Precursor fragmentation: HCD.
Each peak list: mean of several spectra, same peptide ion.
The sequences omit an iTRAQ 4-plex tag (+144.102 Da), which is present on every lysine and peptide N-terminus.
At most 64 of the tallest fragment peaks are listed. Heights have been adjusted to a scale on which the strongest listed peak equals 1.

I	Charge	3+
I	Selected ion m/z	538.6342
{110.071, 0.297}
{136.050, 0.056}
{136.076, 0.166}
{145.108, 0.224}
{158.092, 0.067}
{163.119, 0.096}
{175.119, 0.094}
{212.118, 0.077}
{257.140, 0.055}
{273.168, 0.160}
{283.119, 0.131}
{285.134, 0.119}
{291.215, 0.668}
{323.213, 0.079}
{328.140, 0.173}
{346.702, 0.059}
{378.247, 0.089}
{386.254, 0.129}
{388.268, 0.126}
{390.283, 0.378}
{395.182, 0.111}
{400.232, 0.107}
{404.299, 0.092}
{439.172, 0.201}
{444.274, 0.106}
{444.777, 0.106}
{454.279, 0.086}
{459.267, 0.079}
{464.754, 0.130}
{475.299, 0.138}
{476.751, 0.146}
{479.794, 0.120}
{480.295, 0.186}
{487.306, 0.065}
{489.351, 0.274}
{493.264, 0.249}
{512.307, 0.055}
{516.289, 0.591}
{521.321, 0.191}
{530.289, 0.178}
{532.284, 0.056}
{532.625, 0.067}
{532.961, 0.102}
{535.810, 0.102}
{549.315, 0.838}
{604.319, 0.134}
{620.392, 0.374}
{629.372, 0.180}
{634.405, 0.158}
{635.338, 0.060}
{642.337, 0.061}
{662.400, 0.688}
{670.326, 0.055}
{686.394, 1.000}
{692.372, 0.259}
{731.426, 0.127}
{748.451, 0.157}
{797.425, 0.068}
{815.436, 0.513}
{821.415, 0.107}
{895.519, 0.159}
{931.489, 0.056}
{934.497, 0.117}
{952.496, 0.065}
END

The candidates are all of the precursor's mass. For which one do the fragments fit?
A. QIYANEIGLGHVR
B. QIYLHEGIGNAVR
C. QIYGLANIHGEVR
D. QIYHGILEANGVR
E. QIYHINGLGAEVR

B, QIYLHEGIGNAVR.

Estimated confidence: near certain, 99%
Explained peaks: y1 +R at 175.119, y4 +NAV at 459.267, y5 +G at 516.289, y6 +I at 629.372, y7 +G at 686.394, y8 +E at 815.436, y9 +H at 952.496, y9²⁺ at 476.751, b1 +Q at 273.168, b2 +I at 386.254, b3 +Y at 549.315, b4 +L at 662.400, b5²⁺ +H at 400.232, b6²⁺ +E at 464.754, b7²⁺ +G at 493.264, b10²⁺ +IGN at 635.338, y1-NH3 at 158.092, y8-H2O at 797.425, b3-NH3 at 532.284, a3 at 521.321, a4 at 634.405, precursor-H2O³⁺ at 532.625, precursor-NH3³⁺ at 532.961, imm(H) at 110.071, imm(Y) at 136.076, intact tag at 145.108